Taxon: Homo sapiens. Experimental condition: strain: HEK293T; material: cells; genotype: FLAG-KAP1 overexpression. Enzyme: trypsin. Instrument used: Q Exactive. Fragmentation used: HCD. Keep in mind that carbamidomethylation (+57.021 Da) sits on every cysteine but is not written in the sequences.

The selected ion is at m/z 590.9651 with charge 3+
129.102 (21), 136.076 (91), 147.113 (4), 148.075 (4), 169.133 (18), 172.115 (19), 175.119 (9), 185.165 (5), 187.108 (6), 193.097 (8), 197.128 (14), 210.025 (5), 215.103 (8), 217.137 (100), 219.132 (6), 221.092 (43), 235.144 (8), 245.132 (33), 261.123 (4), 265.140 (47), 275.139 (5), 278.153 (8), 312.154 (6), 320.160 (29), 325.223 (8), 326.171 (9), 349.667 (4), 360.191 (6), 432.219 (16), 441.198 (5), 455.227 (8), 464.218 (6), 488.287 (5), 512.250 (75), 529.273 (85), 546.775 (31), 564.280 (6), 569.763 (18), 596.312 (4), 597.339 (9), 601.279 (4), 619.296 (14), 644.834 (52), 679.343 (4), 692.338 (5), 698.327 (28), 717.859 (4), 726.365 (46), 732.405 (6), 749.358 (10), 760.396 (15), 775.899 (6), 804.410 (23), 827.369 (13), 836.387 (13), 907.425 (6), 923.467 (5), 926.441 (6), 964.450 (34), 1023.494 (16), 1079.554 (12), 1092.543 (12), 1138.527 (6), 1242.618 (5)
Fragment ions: 136.076 -> immonium Y, 529.273 -> y5, 512.250 -> y5-NH3, 644.834 -> y13²⁺, 265.140 -> y5²⁺, 726.365 -> y14²⁺, 221.092 -> b2, 964.450 -> y10, 546.775 -> y11²⁺, 320.160 -> b3, 804.410 -> y16²⁺, 169.133 -> int(PV-CO), 432.219 -> y4, 197.128 -> int(PV), 836.387 -> y8, 1092.543 -> y11, 1079.554 -> b11, 749.358 -> y7, 175.119 -> y1, 325.223 -> int(PVK), 193.097 -> a2, 360.191 -> int(VYP), 907.425 -> y9, 775.899 -> y15²⁺, 488.287 -> int(YPVK), 1242.618 -> b12, 692.338 -> y6, 261.123 -> int(YP), 679.343 -> b6, 596.312 -> y12²⁺, 717.859 -> y14-NH3²⁺
What it could be:
1) YGVYPVKGASGYPGAER (0.99)
Modified residues: none
Elemental formula: C81H119N21O24
Theoretical neutral mass: 1769.8737 Da
Share of listed intensity explained: 64%
Stretches of unproven order: G14-E16